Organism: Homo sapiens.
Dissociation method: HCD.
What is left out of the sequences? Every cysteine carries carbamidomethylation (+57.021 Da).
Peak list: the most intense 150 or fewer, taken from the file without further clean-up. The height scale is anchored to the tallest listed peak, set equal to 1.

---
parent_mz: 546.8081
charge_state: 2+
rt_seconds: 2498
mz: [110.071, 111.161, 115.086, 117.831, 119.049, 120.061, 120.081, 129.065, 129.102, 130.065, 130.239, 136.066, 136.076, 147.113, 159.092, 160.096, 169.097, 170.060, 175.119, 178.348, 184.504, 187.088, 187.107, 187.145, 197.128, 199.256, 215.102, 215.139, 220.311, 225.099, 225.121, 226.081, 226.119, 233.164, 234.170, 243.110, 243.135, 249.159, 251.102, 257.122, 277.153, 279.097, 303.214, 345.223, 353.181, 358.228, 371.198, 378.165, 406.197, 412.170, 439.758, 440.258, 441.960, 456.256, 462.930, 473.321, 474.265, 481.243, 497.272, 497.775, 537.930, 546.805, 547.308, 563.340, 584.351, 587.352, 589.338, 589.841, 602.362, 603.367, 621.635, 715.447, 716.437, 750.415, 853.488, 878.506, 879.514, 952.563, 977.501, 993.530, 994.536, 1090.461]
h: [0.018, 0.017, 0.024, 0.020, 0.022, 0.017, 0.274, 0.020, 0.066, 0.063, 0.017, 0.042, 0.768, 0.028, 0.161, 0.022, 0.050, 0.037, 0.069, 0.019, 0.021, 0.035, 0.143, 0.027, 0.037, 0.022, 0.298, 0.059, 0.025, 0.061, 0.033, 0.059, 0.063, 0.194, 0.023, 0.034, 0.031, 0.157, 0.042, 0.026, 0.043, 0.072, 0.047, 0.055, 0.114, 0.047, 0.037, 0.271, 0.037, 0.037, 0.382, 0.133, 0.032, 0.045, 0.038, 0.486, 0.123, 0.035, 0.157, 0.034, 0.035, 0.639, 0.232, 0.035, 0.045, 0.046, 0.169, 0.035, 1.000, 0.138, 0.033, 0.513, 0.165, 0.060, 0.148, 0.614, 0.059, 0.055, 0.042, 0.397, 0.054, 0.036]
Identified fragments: y1-H2O at 129.102, immonium Y at 136.076, y1 at 147.113, a2 at 187.107, b2 at 215.102, int. LE-CO at 215.139, int. LE-H2O at 225.121, int. LE at 243.135, int. YL-CO at 249.159, int. DY-CO at 251.102, int. YL at 277.153, int. DY at 279.097, y2 at 303.214, y6^2+ at 358.228, b3 at 378.165, int. YLE at 406.197, y7^2+ at 439.758, y7^2+ iso1 at 440.258, int. EGIR at 456.256, y4 at 473.321, y8^2+ at 497.272, y8^2+ iso1 at 497.775, precursor^2+ at 546.805, precursor^2+ iso1 at 547.308, y5-H2O at 584.351, y5 at 602.362, y5 iso1 at 603.367, y6 at 715.447, y7 at 878.506, y7 iso1 at 879.514, y8 at 993.530, y8 iso1 at 994.536
ID: VDYLEGIRK (very strong)
Error: +3.8 ppm
Share of listed intensity explained: 71%
Bond coverage: 7 of 8
Organism: Homo sapiens
Measured neutral mass: 1091.602 Da